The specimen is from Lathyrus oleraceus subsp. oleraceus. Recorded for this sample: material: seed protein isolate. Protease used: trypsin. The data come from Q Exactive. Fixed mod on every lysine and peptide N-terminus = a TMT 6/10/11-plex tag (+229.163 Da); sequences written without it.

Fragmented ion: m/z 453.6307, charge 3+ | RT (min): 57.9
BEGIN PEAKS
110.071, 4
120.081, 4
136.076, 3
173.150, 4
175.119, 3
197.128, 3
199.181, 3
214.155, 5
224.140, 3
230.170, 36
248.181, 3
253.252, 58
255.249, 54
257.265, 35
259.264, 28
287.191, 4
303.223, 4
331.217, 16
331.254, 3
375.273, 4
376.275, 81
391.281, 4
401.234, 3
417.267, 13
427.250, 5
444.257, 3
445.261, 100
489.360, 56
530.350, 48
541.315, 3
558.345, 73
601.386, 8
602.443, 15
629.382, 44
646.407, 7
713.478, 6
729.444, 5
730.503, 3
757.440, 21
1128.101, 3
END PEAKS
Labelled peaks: {"376.275": "y1 +K", "489.360": "y2 +I", "602.443": "y3 +L", "730.503": "y4 +Q", "331.217": "b1 +T", "445.261": "b2 +N", "558.345": "b3 +L", "629.382": "b4 +A", "757.440": "b5 +Q", "713.478": "y4-NH3", "427.250": "b2-H2O", "541.315": "b3-NH3", "303.223": "a1", "417.267": "a2", "530.350": "a3", "601.386": "a4", "729.444": "a5", "230.170": "whole tag"}
Proposed peptide: TNLAQLIK [high, 99%]
Modified residues: only the fixed ones | Molecular formula: C56[13C]8H113N13[15N]2O16 | Precursor mass error: +0.3 ppm | Explained intensity: 69% | Bond coverage: 7 of 7 | From protein: Glutathione reductase, cytosolic (Q43621) | Residues: 264-271 | Taxon: Pisum sativum | Measured neutral mass: 1357.870 Da | Residues whose order the peaks leave open: none